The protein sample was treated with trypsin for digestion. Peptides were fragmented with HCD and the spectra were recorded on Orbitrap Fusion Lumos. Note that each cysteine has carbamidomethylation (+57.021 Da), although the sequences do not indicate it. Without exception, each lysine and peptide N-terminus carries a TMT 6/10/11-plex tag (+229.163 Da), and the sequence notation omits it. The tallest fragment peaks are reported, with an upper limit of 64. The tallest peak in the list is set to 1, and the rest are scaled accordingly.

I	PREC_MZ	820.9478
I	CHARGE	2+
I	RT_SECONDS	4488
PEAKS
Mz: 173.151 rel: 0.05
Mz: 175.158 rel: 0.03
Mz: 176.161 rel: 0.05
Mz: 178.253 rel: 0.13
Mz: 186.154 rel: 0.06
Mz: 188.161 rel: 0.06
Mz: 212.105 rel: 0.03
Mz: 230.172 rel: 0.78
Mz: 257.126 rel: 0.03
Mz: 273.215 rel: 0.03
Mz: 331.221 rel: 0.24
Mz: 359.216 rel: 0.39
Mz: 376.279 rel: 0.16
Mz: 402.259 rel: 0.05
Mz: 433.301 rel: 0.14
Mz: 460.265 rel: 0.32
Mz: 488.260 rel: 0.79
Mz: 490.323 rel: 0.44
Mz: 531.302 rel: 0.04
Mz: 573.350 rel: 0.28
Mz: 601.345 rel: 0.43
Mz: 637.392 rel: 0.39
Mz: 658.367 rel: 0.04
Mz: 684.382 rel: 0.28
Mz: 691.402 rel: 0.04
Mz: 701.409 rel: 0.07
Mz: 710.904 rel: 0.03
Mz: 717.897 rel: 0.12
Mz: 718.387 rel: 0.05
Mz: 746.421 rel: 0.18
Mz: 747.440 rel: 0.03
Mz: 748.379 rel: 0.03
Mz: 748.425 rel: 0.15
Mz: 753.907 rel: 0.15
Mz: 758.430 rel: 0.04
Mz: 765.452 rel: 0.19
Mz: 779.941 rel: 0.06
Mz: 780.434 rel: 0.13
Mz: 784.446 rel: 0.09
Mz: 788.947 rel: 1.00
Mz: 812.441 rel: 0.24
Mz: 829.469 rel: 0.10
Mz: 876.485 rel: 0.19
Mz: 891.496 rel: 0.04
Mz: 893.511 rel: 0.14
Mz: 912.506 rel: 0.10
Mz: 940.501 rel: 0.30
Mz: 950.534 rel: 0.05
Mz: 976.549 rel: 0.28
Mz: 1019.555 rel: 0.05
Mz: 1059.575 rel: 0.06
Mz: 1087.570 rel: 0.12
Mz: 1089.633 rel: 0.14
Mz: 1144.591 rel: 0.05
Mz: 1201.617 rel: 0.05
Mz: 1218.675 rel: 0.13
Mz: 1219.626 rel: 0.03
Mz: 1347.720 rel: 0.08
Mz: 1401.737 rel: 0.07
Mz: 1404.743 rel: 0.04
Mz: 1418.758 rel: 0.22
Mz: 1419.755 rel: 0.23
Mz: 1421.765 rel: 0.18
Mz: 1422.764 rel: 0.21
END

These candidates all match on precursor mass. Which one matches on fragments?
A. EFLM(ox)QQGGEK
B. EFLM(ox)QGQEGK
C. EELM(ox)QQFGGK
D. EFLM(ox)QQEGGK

C, i.e. EELM(ox)QQFGGK.

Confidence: 0.99
Fragment annotation:
230.172  cleaved tag
257.126  int QQ
331.221  a(1)
359.216  b(1)
376.279  y(1)
433.301  y(2)
460.265  a(2)
488.260  b(2)
490.323  y(3)
573.350  a(3)
601.345  b(3)
637.392  y(4)
684.382  b(4)-CH4SO
748.379  b(4)
748.425  y(5)-NH3
765.452  y(5)
788.947  precursor-CH4SO 2+
812.441  precursor-NH3 2+
876.485  y(6)-NH3
893.511  y(6)
940.501  b(6)-CH4SO
976.549  y(7)-CH4SO
1087.570  b(7)-CH4SO
1089.633  y(8)-CH4SO
1144.591  b(8)-CH4SO
1201.617  b(9)-CH4SO
1218.675  y(9)-CH4SO